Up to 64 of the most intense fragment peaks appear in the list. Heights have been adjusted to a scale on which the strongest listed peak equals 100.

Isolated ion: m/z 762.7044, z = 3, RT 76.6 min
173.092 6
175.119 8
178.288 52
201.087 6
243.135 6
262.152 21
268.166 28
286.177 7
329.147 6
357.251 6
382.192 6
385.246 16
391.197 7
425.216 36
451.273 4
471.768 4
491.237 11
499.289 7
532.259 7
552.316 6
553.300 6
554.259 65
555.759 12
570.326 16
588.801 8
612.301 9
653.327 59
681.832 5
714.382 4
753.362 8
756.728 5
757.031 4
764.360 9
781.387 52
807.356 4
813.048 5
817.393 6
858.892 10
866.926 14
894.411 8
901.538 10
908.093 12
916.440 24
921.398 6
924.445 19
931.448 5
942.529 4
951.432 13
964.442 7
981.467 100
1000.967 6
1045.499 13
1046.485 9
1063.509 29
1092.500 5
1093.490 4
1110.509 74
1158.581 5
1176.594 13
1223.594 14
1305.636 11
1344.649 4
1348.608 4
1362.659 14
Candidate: ATIVNAGSSDFLEGE(me)QVEYSR (90%)
Modifications: methylation on E15
Calculated monoisotopic mass: 2285.0812 Da
Intensity explained: 83%
Backbone bonds with an ion: 17 of 20
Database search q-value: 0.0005
Fragment ions: 175.119 y_1 +R; 262.152 y_2 +S; 425.216 y_3 +Y; 554.259 y_4 +E; 653.327 y_5 +V; 781.387 y_6 +Q; 391.197 y_6^2; 924.445 y_7 +E(me); 981.467 y_8 +G; 491.237 y_8^2; 1110.509 y_9 +E; 555.759 y_9^2; 1223.594 y_10 +L; 612.301 y_10^2; 858.892 y_15^2; 894.411 y_16^2 +A; 951.432 y_17^2 +N; 1000.967 y_18^2 +V; 173.092 b_2 +AT; 286.177 b_3 +I; 385.246 b_4 +V; 499.289 b_5 +N; 570.326 b_6 +A; 714.382 b_8 +GS; 916.440 b_10 +SD; 1063.509 b_11 +F; 1176.594 b_12 +L; 1305.636 b_13 +E; 1362.659 b_14 +G; 764.360 y_6-NH3; 382.192 y_6-H2O^2; 964.442 y_8-NH3; 1092.500 y_9-H2O; 1093.490 y_9-NH3; 268.166 b_3-H2O; 552.316 b_6-H2O; 553.300 b_6-NH3; 1045.499 b_11-H2O; 1046.485 b_11-NH3; 1158.581 b_12-H2O; 1344.649 b_14-H2O; 357.251 a_4; 757.031 p-NH3^3; 201.087 internal-GE(me); 243.135 internal-LE; 329.147 internal-GE(me)Q

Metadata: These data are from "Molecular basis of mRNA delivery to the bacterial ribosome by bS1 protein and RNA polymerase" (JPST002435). Sample source (organism): Escherichia coli. Experimental condition: fraction: peptide SEC fraction 9. The sample was digested using trypsin. MS/MS on Orbitrap Fusion Lumos, fragmentation by HCD.